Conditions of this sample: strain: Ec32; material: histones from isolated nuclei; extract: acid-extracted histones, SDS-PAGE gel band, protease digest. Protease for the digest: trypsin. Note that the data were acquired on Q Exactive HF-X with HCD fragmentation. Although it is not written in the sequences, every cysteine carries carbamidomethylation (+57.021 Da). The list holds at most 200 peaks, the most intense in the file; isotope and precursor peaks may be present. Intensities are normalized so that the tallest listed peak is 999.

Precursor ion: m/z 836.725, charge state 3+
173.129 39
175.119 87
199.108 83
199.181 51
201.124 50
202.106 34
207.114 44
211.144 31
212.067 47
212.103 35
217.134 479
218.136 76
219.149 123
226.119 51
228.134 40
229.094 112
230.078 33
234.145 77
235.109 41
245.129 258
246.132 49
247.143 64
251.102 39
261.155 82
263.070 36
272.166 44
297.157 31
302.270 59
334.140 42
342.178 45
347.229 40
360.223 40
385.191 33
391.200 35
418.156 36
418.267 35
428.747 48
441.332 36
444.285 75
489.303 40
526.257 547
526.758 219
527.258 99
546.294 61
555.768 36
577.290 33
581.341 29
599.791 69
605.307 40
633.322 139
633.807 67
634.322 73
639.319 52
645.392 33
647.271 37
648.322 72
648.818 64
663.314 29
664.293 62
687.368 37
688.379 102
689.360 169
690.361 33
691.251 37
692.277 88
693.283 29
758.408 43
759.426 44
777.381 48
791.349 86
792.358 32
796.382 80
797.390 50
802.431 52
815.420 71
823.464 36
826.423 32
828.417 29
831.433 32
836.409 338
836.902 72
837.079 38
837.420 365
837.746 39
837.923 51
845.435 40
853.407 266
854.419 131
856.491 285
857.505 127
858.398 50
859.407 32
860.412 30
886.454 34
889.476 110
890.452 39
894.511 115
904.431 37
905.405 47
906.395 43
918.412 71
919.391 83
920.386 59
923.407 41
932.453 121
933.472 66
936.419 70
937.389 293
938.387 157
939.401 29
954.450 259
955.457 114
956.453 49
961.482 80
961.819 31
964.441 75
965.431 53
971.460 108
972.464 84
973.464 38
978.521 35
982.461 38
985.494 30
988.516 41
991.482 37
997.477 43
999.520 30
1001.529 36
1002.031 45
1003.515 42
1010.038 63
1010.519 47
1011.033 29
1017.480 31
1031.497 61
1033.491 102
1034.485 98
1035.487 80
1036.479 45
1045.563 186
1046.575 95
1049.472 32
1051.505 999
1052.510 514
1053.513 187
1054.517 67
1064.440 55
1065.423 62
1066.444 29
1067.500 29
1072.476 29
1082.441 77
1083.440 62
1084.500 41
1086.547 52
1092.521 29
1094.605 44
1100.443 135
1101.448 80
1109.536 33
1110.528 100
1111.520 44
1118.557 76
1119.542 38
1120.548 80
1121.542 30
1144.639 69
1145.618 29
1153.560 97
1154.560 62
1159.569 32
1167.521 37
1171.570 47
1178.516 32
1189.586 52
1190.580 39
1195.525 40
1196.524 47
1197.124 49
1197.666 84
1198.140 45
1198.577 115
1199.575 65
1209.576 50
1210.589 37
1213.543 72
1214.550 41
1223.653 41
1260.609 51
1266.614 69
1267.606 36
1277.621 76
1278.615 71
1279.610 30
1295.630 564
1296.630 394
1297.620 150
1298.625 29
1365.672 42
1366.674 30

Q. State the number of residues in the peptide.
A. Its length is 23 residues.

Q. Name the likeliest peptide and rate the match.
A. VFSTNDGTDYIPFPTGYSGEVNK, probability 99%

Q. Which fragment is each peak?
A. 199.108 internal PT | 207.114 internal FS-CO | 211.144 internal IP | 217.134 internal PF-CO | 218.136 internal PF-CO M+1 | 219.149 a2 | 230.078 internal ND | 235.109 internal FS | 245.129 internal PF | 246.132 internal PF M+1 | 247.143 b2 | 251.102 internal YS | 261.155 y2 | 360.223 y3 | 418.156 internal STND | 526.257 y10²⁺ | 526.758 y10²⁺ M+1 | 527.258 y10²⁺ M+2 | 546.294 y5 | 599.791 y11²⁺ | 633.322 y6 | 634.322 y6 M+1 | 639.319 y12-H2O²⁺ | 647.271 b6-NH3 | 648.322 y12²⁺ | 648.818 y12²⁺ M+1 | 663.314 internal PFPTGY | 664.293 b6 | 777.381 y14-H2O²⁺ | 796.382 y7 | 797.390 y7 M+1 | 853.407 y8 | 919.391 b9-H2O | 920.386 b9-H2O M+1 | 937.389 b9 | 938.387 b9 M+1 | 954.450 y9 | 955.457 y9 M+1 | 956.453 y9 M+2 | 971.460 y18-H2O²⁺ | 1033.491 y10-H2O | 1051.505 y10 | 1052.510 y10 M+1 | 1053.513 y10 M+2 | 1054.517 y10 M+3 | 1082.441 b10-H2O | 1083.440 b10-H2O M+1 | 1100.443 b10 | 1101.448 b10 M+1 | 1195.525 b11-H2O | 1196.524 b11-NH3 | 1198.577 y11 | 1199.575 y11 M+1 | 1213.543 b11 | 1214.550 b11 M+1 | 1277.621 y12-H2O | 1278.615 y12-H2O M+1 | 1279.610 y12-H2O M+2 | 1295.630 y12 | 1296.630 y12 M+1

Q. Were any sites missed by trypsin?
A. It has none.